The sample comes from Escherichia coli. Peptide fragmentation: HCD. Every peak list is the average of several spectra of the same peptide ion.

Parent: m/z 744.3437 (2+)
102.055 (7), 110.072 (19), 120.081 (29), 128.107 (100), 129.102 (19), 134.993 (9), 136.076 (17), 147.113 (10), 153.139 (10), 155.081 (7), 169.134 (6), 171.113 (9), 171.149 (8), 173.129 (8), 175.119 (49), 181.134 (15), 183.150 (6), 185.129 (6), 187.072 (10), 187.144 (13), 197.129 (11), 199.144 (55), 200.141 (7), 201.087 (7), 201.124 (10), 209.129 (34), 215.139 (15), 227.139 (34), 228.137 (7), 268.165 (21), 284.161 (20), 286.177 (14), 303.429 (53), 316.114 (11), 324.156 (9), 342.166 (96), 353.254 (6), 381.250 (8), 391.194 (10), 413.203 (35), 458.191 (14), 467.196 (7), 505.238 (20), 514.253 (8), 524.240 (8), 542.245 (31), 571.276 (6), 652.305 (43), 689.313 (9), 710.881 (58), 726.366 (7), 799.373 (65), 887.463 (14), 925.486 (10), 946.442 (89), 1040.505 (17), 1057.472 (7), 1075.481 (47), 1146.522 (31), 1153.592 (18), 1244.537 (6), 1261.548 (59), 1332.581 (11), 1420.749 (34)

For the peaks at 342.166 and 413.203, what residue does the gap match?
A difference of 71.037 is observed; it matches alanine (A), residue mass 71.037.

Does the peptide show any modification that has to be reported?
Reportable modification: yes; acetylation on the N-terminus.

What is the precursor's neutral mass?
1486.673 Da. Working: subtract the proton mass 1.00728 from the m/z, then multiply by 2.

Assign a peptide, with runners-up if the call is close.
[Acetyl]-LADAEFFFNTDR
Conf.: 99%

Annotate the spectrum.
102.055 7 immonium E
110.072 19 ?
120.081 29 immonium F
128.107 100 a1
129.102 19 ?
134.993 9 ?
136.076 17 ?
147.113 10 ?
153.139 10 ?
155.081 7 ?
169.134 6 ?
171.113 9 ?
171.149 8 ?
173.129 8 ?
175.119 49 y1
181.134 15 ?
183.150 6 ?
185.129 6 ?
187.072 10 AD internal
187.144 13 ?
197.129 11 ?
199.144 55 a2
200.141 7 ?
201.087 7 AE internal
201.124 10 ?
209.129 34 b2-18
215.139 15 ?
227.139 34 b2
228.137 7 ?
268.165 21 ?
284.161 20 ?
286.177 14 ?
303.429 53 ?
316.114 11 DAE internal
324.156 9 b3-18
342.166 96 b3
353.254 6 ?
381.250 8 ?
391.194 10 y3
413.203 35 b4
458.191 14 ?
467.196 7 ?
505.238 20 y4
514.253 8 a5
524.240 8 b5-18
542.245 31 b5
571.276 6 ?
652.305 43 y5
689.313 9 b6
710.881 58 ?
726.366 7 ?
799.373 65 y6
887.463 14 ?
925.486 10 ?
946.442 89 y7
1040.505 17 ?
1057.472 7 y8-18
1075.481 47 y8
1146.522 31 y9
1153.592 18 ?
1244.537 6 ?
1261.548 59 y10
1332.581 11 y11
1420.749 34 ?

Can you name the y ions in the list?
y1, y3, y4, y5, y6, y7, y8, y9, y10 and y11.

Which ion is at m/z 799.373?
Ion y6 is the peak at m/z 799.373: the last 6 residues (FFNTDR), charge 1+.

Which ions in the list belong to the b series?
b2, b3, b4, b5 and b6.